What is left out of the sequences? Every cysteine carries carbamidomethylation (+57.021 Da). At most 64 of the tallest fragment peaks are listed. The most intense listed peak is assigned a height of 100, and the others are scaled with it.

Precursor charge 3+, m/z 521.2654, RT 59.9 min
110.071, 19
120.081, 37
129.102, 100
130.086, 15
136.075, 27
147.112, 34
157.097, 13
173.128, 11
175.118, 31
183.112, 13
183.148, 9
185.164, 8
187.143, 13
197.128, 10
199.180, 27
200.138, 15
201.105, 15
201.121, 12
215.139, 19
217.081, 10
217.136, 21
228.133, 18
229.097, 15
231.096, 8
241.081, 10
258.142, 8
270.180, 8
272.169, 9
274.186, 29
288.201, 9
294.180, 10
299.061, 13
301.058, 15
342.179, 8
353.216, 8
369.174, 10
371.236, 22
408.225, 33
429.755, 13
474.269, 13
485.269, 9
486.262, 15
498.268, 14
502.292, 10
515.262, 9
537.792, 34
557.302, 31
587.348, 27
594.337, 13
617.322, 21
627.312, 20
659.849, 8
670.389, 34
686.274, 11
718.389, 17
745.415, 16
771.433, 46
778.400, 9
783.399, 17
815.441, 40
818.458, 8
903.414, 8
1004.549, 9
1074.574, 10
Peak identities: y1 +K 147.112, y4 +LNQ 502.292, y5 +D 617.322, y6 +K 745.415, y7²⁺ +L 429.755, y9 +SE 1074.574, y9²⁺ 537.792, y10²⁺ +I 594.337, y11²⁺ +M 659.849, y1-H2O 129.102, y1-NH3 130.086, y2-NH3 258.142, y4-NH3 485.269, b6-H2O 686.274, precursor-H2O³⁺ 515.262
Plausible peptides: {"QDMISELKDLNQK": 0.99}
Modifications: none
Formula: C65H112N18O24S
Error: -4.7 ppm
Explained intensity: 27%
Order not shown by the fragments: Q1-D2, S5-E6, L10-Q12

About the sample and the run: organism=Nasonia vitripennis. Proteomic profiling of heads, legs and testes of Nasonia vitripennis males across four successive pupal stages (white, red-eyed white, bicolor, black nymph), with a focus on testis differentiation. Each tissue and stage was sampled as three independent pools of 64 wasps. Proteins were proteolysed with trypsin. The spectra were recorded on Q Exactive HF.